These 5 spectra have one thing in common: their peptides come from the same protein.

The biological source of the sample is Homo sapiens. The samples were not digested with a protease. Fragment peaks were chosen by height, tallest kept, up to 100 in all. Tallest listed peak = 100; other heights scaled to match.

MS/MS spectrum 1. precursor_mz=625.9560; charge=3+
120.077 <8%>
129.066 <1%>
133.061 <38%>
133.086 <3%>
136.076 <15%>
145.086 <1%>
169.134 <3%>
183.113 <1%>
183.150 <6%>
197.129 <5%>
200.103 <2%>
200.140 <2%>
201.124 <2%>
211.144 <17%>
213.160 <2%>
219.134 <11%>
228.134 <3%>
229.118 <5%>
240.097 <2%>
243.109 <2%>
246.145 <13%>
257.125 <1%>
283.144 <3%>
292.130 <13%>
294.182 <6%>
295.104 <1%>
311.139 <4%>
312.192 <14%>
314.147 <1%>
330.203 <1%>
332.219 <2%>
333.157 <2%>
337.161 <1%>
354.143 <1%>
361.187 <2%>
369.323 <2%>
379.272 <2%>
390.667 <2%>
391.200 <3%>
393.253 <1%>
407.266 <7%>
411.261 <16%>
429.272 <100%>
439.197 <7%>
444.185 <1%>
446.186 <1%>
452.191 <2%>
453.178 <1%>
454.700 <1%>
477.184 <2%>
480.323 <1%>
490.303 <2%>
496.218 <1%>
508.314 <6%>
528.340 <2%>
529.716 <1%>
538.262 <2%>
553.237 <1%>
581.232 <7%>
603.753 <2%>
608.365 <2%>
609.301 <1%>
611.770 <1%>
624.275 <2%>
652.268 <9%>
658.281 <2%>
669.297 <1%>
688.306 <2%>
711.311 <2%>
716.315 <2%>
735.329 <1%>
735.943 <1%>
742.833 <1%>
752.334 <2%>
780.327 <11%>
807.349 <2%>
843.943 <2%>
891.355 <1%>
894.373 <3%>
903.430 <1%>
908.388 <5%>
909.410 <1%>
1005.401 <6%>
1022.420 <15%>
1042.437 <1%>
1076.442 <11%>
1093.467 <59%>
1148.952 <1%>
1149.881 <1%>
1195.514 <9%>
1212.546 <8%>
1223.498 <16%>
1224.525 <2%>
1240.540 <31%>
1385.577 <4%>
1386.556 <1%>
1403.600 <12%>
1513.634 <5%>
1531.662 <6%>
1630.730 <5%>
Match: AQHDEAQQNAFYQVLN
Confidence: very strong
Peak assignments: 133.061 is y1; 136.076 is immonium Y; 200.103 is b2; 213.160 is internal VL; 228.134 is y2-H2O; 229.118 is y2-NH3; 243.109 is internal QN; 246.145 is y2; 257.125 is internal QQ; 283.144 is internal FY-CO; 292.130 is internal YQ; 311.139 is internal FY; 314.147 is internal QNA; 333.157 is internal NAF; 337.161 is b3; 390.667 is b7²⁺; 391.200 is internal YQV; 439.197 is internal FYQ; 446.186 is b8-NH3²⁺; 452.191 is b4; 454.700 is b8²⁺; 496.218 is internal NAFY; 553.237 is a5; 581.232 is b5; 611.770 is b11-H2O²⁺; 624.275 is a6; 652.268 is b6; 752.334 is a7; 780.327 is b7; 807.349 is b14-NH3²⁺; 891.355 is b8-NH3; 908.388 is b8; 1005.401 is b9-NH3; 1022.420 is b9; 1076.442 is b10-NH3; 1093.467 is b10; 1212.546 is a11; 1223.498 is b11-NH3; 1240.540 is b11; 1385.577 is b12-H2O; 1403.600 is b12; 1513.634 is b13-H2O; 1531.662 is b13; 1630.730 is b14

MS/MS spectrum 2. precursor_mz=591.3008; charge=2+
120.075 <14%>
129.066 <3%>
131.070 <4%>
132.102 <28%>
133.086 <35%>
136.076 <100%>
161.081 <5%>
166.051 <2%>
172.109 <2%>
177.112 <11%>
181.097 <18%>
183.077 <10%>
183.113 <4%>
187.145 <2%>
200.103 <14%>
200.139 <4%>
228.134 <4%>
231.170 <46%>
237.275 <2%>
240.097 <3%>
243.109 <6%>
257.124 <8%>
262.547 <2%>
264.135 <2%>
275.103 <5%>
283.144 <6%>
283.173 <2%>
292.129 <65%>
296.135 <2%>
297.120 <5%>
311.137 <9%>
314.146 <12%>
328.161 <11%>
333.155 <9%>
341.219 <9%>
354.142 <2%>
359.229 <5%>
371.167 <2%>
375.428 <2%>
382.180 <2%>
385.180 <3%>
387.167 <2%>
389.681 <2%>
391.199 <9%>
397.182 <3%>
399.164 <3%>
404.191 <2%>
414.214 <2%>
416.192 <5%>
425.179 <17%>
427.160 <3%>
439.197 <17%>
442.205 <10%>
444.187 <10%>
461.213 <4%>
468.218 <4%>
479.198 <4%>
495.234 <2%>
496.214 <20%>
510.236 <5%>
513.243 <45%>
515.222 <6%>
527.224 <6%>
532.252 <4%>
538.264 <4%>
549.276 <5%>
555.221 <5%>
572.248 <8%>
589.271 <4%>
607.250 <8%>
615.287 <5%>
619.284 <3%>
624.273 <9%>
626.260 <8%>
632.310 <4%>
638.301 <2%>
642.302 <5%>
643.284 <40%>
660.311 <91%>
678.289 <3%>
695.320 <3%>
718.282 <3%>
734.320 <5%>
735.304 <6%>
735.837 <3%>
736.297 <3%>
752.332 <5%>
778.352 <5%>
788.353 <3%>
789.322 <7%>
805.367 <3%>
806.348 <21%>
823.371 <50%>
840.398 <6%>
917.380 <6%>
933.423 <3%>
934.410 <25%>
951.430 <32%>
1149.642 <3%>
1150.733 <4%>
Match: AQQNAFYQVL
Confidence: very strong
Peak assignments: 132.102 is y1; 136.076 is immonium Y; 172.109 is a2; 183.077 is b2-NH3; 200.103 is b2; 200.139 is internal QV-CO; 228.134 is internal QV; 231.170 is y2; 243.109 is internal QN; 257.124 is internal QQ; 264.135 is internal YQ-CO; 292.129 is internal YQ; 311.137 is b3-NH3; 314.146 is internal QNA; 328.161 is b3; 333.155 is internal NAF; 341.219 is y3-H2O; 359.229 is y3; 371.167 is internal QQN; 391.199 is internal YQV; 425.179 is b4-NH3; 439.197 is internal FYQ; 442.205 is b4; 461.213 is internal QNAF; 495.234 is b5-H2O; 496.214 is b5-NH3; 510.236 is internal AFYQ; 513.243 is b5; 538.264 is internal FYQV; 642.302 is b6-H2O; 643.284 is b6-NH3; 660.311 is b6; 805.367 is b7-H2O; 806.348 is b7-NH3; 823.371 is b7; 933.423 is b8-H2O; 934.410 is b8-NH3; 951.430 is b8

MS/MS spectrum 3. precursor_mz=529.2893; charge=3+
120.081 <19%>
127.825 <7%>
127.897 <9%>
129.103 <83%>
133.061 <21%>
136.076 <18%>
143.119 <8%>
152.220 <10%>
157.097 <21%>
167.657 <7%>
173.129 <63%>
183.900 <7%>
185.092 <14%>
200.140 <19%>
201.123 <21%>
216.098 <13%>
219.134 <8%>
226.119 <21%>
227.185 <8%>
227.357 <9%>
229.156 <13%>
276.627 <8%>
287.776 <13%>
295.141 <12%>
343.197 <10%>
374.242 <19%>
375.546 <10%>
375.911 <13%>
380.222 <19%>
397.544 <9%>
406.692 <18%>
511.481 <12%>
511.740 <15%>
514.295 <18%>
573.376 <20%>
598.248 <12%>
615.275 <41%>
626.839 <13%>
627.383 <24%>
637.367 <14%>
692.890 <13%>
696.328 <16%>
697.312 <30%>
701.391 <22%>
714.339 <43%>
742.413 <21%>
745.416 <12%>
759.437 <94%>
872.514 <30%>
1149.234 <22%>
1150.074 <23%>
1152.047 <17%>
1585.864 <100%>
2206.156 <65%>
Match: PSQSTNVLGEAKKLN
Confidence: very strong
Peak assignments: 133.061 is y1; 157.097 is a2; 185.092 is b2; 295.141 is b3-H2O; 343.197 is y6-NH3²⁺; 374.242 is y3; 380.222 is y7²⁺; 573.376 is y5; 598.248 is b6-NH3; 615.275 is b6; 637.367 is y12²⁺; 696.328 is b7-H2O; 697.312 is b7-NH3; 701.391 is y13²⁺; 714.339 is b7; 742.413 is y7-NH3; 759.437 is y7; 872.514 is y8; 1585.864 is precursor

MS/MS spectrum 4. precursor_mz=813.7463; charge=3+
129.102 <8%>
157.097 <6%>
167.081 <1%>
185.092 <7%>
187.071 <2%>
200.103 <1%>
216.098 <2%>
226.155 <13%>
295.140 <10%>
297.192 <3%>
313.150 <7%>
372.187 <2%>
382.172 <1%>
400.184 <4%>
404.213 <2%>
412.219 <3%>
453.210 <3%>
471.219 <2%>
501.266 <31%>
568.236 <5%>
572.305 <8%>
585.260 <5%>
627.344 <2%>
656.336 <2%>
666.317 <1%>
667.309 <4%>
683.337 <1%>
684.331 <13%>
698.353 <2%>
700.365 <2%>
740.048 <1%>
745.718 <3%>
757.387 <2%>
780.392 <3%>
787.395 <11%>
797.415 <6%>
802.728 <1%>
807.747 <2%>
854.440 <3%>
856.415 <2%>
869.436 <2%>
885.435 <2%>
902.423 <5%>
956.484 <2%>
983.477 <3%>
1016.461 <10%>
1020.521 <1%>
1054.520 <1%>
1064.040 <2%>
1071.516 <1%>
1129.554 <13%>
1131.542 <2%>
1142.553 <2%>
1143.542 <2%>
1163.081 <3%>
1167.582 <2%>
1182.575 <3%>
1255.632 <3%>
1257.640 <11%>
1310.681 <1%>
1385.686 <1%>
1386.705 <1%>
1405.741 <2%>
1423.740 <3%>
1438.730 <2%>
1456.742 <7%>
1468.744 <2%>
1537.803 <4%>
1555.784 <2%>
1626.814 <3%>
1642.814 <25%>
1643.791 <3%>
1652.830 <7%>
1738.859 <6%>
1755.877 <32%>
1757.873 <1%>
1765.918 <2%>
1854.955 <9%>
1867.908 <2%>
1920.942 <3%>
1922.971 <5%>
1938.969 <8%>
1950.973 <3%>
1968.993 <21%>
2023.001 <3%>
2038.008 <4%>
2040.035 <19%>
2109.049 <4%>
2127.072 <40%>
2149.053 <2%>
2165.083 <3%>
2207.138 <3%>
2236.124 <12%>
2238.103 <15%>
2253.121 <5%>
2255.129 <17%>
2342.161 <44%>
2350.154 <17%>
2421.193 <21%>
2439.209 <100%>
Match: PSQSANVLGEAQKLNDSQAPKADA
Confidence: very strong
Peak assignments: 157.097 is a2; 167.081 is b2-H2O; 185.092 is b2; 187.071 is y2-H2O; 200.103 is internal AQ; 216.098 is internal SQ; 226.155 is internal PK; 295.140 is b3-H2O; 297.192 is internal APK; 313.150 is b3; 372.187 is a4; 382.172 is b4-H2O; 400.184 is b4; 404.213 is y4; 412.219 is internal PKAD; 453.210 is b5-H2O; 471.219 is b5; 501.266 is y5; 568.236 is b6-NH3; 572.305 is y6; 585.260 is b6; 656.336 is a7; 666.317 is b7-H2O; 667.309 is b7-NH3; 683.337 is y7-NH3; 684.331 is b7; 700.365 is y7; 780.392 is b8-NH3; 787.395 is y8; 797.415 is b8; 807.747 is precursor-H2O³⁺; 854.440 is b9; 869.436 is y17-H2O²⁺; 902.423 is y9; 983.477 is b10; 1016.461 is y10; 1020.521 is y20²⁺; 1054.520 is b11; 1064.040 is y21²⁺; 1129.554 is y11; 1163.081 is y23-NH3²⁺; 1182.575 is b12; 1257.640 is y12; 1310.681 is b13; 1385.686 is y13; 1405.741 is b14-H2O; 1423.740 is b14; 1438.730 is y14-H2O; 1456.742 is y14; 1537.803 is b15; 1642.814 is y16; 1652.830 is b16; 1738.859 is y17-NH3; 1755.877 is y17; 1854.955 is y18; 1867.908 is b18; 1920.942 is b19-H2O; 1938.969 is b19; 1950.973 is y19-H2O; 1968.993 is y19; 2023.001 is y20-NH3; 2040.035 is y20; 2109.049 is y21-H2O; 2127.072 is y21; 2238.103 is y22-NH3; 2255.129 is y22; 2342.161 is y23; 2350.154 is b23; 2439.209 is precursor

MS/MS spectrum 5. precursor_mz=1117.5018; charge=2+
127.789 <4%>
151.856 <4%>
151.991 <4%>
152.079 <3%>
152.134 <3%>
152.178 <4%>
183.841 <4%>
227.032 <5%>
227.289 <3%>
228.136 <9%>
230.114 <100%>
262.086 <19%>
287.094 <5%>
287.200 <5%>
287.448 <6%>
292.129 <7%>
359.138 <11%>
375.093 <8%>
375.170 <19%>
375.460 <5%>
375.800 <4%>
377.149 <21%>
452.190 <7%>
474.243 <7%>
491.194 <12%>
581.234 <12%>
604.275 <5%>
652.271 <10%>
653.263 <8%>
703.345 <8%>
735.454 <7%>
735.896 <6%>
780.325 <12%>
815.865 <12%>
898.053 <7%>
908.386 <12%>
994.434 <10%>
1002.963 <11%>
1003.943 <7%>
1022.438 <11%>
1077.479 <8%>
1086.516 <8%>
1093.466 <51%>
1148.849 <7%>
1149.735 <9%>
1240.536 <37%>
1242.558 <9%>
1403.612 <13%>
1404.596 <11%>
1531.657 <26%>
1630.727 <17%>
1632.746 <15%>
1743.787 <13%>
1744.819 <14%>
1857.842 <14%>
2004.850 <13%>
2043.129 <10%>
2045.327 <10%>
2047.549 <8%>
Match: AQHDEAQQNAFYQVLNM[Oxidation]PN
Confidence: very strong
Peak assignments: 228.136 is internal QV; 230.114 is y2; 262.086 is internal NM[Oxidation]; 292.129 is internal YQ; 359.138 is y3-H2O; 375.170 is internal LNM[Oxidation]; 377.149 is y3; 452.190 is b4; 491.194 is y4; 581.234 is b5; 604.275 is y5; 652.271 is b6; 703.345 is y6; 780.325 is b7; 815.865 is b14²⁺; 908.386 is b8; 994.434 is b17-NH3²⁺; 1002.963 is b17²⁺; 1022.438 is b9; 1093.466 is b10; 1240.536 is b11; 1403.612 is b12; 1531.657 is b13; 1630.727 is b14; 1743.787 is b15; 1857.842 is b16

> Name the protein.
Immunoglobulin G-binding protein A (spa, P38507, Staphylococcus aureus).

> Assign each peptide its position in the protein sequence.
AQHDEAQQNAFYQVLN (37-52), AQHDEAQQNAFYQVLNMPN (37-55), AQQNAFYQVL (42-51), PSQSANVLGEAQKLNDSQAPKADA (72-95), PSQSTNVLGEAKKLN (133-147).

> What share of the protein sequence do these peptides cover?
11% coverage, from 58 of 508 residues.